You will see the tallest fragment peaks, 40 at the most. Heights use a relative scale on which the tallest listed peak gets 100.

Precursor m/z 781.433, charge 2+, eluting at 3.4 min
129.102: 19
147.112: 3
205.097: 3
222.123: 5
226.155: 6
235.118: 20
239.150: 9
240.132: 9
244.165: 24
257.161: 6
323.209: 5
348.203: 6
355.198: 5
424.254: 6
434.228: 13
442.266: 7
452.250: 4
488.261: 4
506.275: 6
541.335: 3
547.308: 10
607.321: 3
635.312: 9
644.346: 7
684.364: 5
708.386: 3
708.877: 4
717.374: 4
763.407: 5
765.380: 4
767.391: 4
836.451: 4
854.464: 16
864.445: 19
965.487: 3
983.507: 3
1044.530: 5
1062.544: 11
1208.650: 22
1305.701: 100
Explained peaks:
129.102 → y1-H2O
147.112 → y1
226.155 → y2-H2O
239.150 → b2-H2O
240.132 → b2-NH3
244.165 → y2
257.161 → b2
323.209 → int. PPK
355.198 → int. PKE
424.254 → y4-H2O
442.266 → y4
452.250 → int. PPKE
541.335 → y5
547.308 → y10-H2O++
644.346 → y12-H2O++
708.386 → b13++
708.877 → y13-NH3++
717.374 → y13++
836.451 → y8-H2O
854.464 → y8
965.487 → y9-H2O
983.507 → y9
1208.650 → y11
1305.701 → y12
Top candidate: KQPPKEPSEVPTPK
Est. probability: 0.99
Close rivals: none
Modified residues: none; Matched intensity: 70%; Neutral mass: 1560.851 Da

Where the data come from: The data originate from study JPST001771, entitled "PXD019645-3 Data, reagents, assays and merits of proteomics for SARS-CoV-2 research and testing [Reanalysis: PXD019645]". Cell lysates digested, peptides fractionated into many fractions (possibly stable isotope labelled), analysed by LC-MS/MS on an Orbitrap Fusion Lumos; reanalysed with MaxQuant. Recorded for this sample: material: cells. Cleavage enzyme: trypsin. The instrument in this experiment was Orbitrap Fusion Lumos.